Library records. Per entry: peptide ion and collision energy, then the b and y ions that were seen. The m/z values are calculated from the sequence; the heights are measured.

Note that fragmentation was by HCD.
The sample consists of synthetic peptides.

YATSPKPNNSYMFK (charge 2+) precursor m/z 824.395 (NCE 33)
	147.113[37] "y1+"
	235.108[53] "b2+"
	294.181[64] "y2+"
	336.155[19] "b3+"
	423.187[4] "b4+"
	425.222[25] "y3+"
	487.241[4] "b9++"
	500.731[6] "y8++"
	520.240[2] "b5+"
	530.757[9] "b10++"
	564.779[7] "y9++"
	588.285[9] "y4+"
	613.305[27] "y10++"
	648.335[5] "b6+"
	656.821[18] "y11++"
	675.317[6] "y5+"
	707.345[14] "y12++"
	742.864[15] "y13++"
	789.360[6] "y6+"
	859.431[4] "b8+"
	903.403[5] "y7+"
	973.474[5] "b9+"
	1000.456[100] "y8+"
	1060.506[17] "b10+"
	1128.551[10] "y9+"
	1223.569[20] "b11+"
	1225.603[50] "y10+"
	1312.635[11] "y11+"
	1354.610[16] "b12+"
	1413.683[8] "y12+"
	1501.678[5] "b13+"

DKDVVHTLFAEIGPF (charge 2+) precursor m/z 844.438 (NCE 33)
	166.086[3] "y1+"
	244.129[1] "b2+"
	263.139[100] "y2+"
	320.160[49] "y3+"
	359.156[3] "b3+"
	398.203[1] "b7++"
	433.245[7] "y4+"
	454.745[1] "b8++"
	458.225[3] "b4+"
	528.280[1] "b9++"
	557.293[3] "b5+"
	562.287[3] "y5+"
	563.798[3] "b10++"
	628.320[9] "b11++"
	633.324[1] "y6+"
	665.364[1] "y12++"
	684.862[1] "b12++"
	694.352[9] "b6+"
	713.372[2] "b13++"
	761.899[1] "b14++"
	780.393[1] "y7+"
	795.400[6] "b7+"
	893.477[1] "y8+"
	908.484[10] "b8+"
	1055.552[9] "b9+"
	1126.589[10] "b10+"
	1131.583[2] "y10+"
	1230.652[1] "y11+"
	1255.632[24] "b11+"
	1368.716[16] "b12+"
	1425.737[15] "b13+"

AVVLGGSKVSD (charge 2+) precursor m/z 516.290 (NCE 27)
	134.045[5] "y1+"
	171.113[50] "b2+"
	221.077[15] "y2+"
	270.181[74] "b3+"
	320.145[1] "y3+"
	356.721[1] "b8++"
	381.703[6] "y8++"
	383.265[12] "b4+"
	431.237[12] "y9++"
	440.287[3] "b5+"
	448.240[3] "y4+"
	449.771[1] "b10++"
	480.772[1] "y10++"
	497.308[1] "b6+"
	535.272[3] "y5+"
	584.340[1] "b7+"
	592.294[15] "y6+"
	649.315[100] "y7+"
	712.435[3] "b8+"
	762.399[51] "y8+"
	811.504[8] "b9+"
	861.468[22] "y9+"
	898.536[2] "b10+"

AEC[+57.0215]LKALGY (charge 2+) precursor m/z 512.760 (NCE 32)
	182.081[100] "y1+"
	201.087[75] "b2+"
	239.103[99] "y2+"
	352.187[7] "y3+"
	361.118[44] "b3+"
	412.720[11] "y7++"
	423.224[4] "y4+"
	474.202[9] "b4+"
	551.319[68] "y5+"
	602.297[10] "b5+"
	664.403[46] "y6+"
	673.334[32] "b6+"
	786.418[17] "b7+"
	824.433[75] "y7+"
	843.439[12] "b8+"
	953.476[3] "y8+"

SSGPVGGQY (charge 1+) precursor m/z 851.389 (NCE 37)
	175.071[7] "b2+"
	182.081[31] "y1+"
	232.093[40] "b3+"
	310.140[47] "y2+"
	329.146[100] "b4+"
	367.161[12] "y3+"
	424.183[29] "y4+"
	428.214[54] "b5+"
	485.235[16] "b6+"
	523.251[15] "y5+"
	542.257[8] "b7+"
	620.304[67] "y6+"
	677.325[27] "y7+"

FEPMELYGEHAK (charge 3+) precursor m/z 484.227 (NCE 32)
	147.113[14] "y1+"
	178.108[3] "y3++"
	218.150[18] "y2+"
	271.140[5] "y5++"
	277.118[71] "b2+"
	352.672[14] "y6++"
	355.209[43] "y3+"
	374.171[14] "b3+"
	409.214[4] "y7++"
	473.735[3] "y8++"
	484.251[17] "y4+"
	505.212[5] "b4+"
	539.255[9] "y9++"
	541.273[100] "y5+"
	587.782[62] "y10++"
	634.254[11] "b5+"
	704.336[90] "y6+"
	747.338[4] "b6+"
	817.420[48] "y7+"
	946.463[70] "y8+"
	1077.503[44] "y9+"

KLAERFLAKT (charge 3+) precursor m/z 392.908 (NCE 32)
	120.066[100] "y1+"
	242.186[6] "b2+"
	248.160[29] "y2+"
	299.687[3] "b5++"
	319.198[6] "y3+"
	373.221[5] "b6++"
	442.266[4] "b4+"
	465.282[9] "b8++"
	468.269[23] "y8++"
	524.811[22] "y9++"
	598.367[3] "b5+"
	735.451[4] "y6+"
	745.436[27] "b6+"
	858.520[13] "b7+"
	864.494[8] "y7+"
	929.557[64] "b8+"
	935.531[11] "y8+"

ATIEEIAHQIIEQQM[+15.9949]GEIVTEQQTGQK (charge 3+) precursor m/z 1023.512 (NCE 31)
	147.113[12] "y1+"
	173.092[4] "b2+"
	275.171[4] "y2+"
	332.193[25] "y3+"
	415.219[6] "b4+"
	433.241[36] "y4+"
	497.254[3] "b9++"
	544.261[14] "b5+"
	561.299[18] "y5+"
	610.338[5] "b11++"
	657.345[4] "b6+"
	689.358[28] "y6+"
	728.383[5] "b7+"
	802.918[10] "b14++"
	818.400[23] "y7+"
	865.441[20] "b8+"
	876.435[14] "b15++"
	919.448[100] "y8+"
	993.500[47] "b9+"
	1018.516[81] "y9+"
	1106.584[64] "b10+"
	1131.600[49] "y10+"
	1219.668[64] "b11+"
	1260.643[8] "y11+"
	1317.664[35] "y12+"
	1318.647[29] "b23++"
	1348.711[38] "b12+"
	1464.700[11] "y13+"
	1476.769[16] "b13+"
	1604.828[8] "b14+"

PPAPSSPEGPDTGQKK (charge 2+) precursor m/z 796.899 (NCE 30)
	147.113[14] "y1+"
	266.150[74] "b3+"
	275.208[22] "y2+"
	561.336[83] "y5+"
	664.328[50] "y13++"
	699.847[28] "y14++"
	748.373[98] "y15++"
	763.362[22] "b8+"
	1032.463[100] "b11+"
	1056.532[26] "y10+"
	1318.591[18] "b14+"
	1327.649[65] "y13+"
	1398.686[15] "y14+"

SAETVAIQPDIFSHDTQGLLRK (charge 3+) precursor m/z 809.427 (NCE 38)
	147.113[28] "y1+"
	159.076[95] "b2+"
	288.119[42] "b3+"
	303.214[13] "y2+"
	389.167[35] "b4+"
	416.298[11] "y3+"
	488.235[8] "b5+"
	534.301[20] "y9++"
	559.272[10] "b6+"
	577.817[15] "y10++"
	586.404[18] "y5+"
	651.352[21] "y11++"
	707.894[24] "y12++"
	765.407[10] "y13++"
	813.934[100] "y14++"
	815.510[87] "y7+"
	930.537[47] "y8+"
	970.023[9] "y17++"
	1067.596[31] "y9+"
	1154.628[66] "y10+"
	1301.696[49] "y11+"
	1414.780[18] "y12+"
	1529.807[14] "y13+"
	1626.860[61] "y14+"